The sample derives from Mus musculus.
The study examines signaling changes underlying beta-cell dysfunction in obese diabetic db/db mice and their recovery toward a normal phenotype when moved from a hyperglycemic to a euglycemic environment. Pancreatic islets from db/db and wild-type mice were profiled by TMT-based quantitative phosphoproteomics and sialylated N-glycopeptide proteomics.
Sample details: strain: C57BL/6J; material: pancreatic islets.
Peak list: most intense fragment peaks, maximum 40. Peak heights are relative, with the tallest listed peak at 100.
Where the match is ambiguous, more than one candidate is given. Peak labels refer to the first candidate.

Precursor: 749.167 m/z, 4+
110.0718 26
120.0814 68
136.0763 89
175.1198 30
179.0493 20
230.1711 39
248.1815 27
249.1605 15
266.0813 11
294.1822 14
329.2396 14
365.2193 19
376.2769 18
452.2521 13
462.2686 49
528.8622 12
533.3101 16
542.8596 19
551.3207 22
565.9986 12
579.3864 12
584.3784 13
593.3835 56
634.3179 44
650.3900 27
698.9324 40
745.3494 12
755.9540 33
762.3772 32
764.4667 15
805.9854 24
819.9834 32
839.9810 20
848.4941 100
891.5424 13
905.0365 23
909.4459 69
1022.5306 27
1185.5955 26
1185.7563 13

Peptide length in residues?
Residue count: 24.

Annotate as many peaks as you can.
175.1198 = y1+ +R | 462.2686 = y4+ +STV | 634.3179 = y6+ +GN(+0.98) | 762.3772 = y7+ +Q | 909.4459 = y8+ +F | 1022.5306 = y9+ +I | 1185.5955 = y10+ +Y | 329.2396 = b1+ +(+229.16)-V | 542.8596 = b7++ | 1185.7563 = b8+ +T | 593.3835 = b8++ | 698.9324 = b10++ +PN | 755.9540 = b11++ +N | 819.9834 = b12++ +Q | 848.4941 = b13++ +G | 905.0365 = b14++ +L | 745.3494 = y7-NH3+ | 584.3784 = b8-H2O++ | 839.9810 = b13-NH3++ | 120.0814 = Imm-F | 136.0763 = Imm-Y | 230.1711 = whole tag

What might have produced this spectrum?
(+229.16)-VILRPYLTPNNQGLYIFQGN(+0.98)STVR
How sure: 99%

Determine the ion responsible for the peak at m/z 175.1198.
The identity of the m/z 175.1198 peak is y1+: the last residue (R), charge 1+.